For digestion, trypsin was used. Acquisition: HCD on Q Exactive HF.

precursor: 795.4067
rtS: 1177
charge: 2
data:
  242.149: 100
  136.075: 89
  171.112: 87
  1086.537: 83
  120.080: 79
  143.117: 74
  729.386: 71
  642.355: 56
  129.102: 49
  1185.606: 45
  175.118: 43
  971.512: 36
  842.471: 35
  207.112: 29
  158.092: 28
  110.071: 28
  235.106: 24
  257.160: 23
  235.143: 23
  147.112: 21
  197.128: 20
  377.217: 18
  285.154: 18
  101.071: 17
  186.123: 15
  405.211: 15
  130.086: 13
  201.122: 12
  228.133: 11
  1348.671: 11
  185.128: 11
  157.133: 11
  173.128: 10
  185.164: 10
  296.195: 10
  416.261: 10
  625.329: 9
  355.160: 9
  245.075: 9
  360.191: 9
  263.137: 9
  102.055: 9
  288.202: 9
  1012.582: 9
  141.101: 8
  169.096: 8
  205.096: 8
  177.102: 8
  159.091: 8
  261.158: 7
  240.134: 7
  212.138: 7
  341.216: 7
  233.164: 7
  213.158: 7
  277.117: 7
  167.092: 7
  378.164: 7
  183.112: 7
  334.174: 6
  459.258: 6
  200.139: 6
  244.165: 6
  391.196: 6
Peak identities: 175.118 -> y1, 288.202 -> y2, 416.261 -> y3, 642.355 -> y5, 729.386 -> y6, 842.471 -> y7, 971.512 -> y8, 1086.537 -> y9, 1185.606 -> y10, 1348.671 -> y11, 171.112 -> b2, 242.149 -> b3, 405.211 -> b4, 158.092 -> y1-17, 625.329 -> y5-17, 143.117 -> a2, 377.217 -> a4, 157.133 -> LA-28 internal, 173.128 -> LS-28 internal, 183.112 -> LS-18 internal, 185.128 -> LA internal, 201.122 -> LS internal, 207.112 -> AY-28 internal, 235.106 -> AY internal, 235.143 -> YV-28 internal, 245.075 -> DE internal, 263.137 -> YV internal, 334.174 -> AYV internal, 355.160 -> PEQ internal, 378.164 -> YVD internal, 101.071 -> Q immonium, 102.055 -> E immonium, 136.075 -> Y immonium
Top hit: GLAYVDELSPEQIR (99%)
Measured neutral mass: 1588.799 Da | Order taken from the database: G1-L2, P10-E11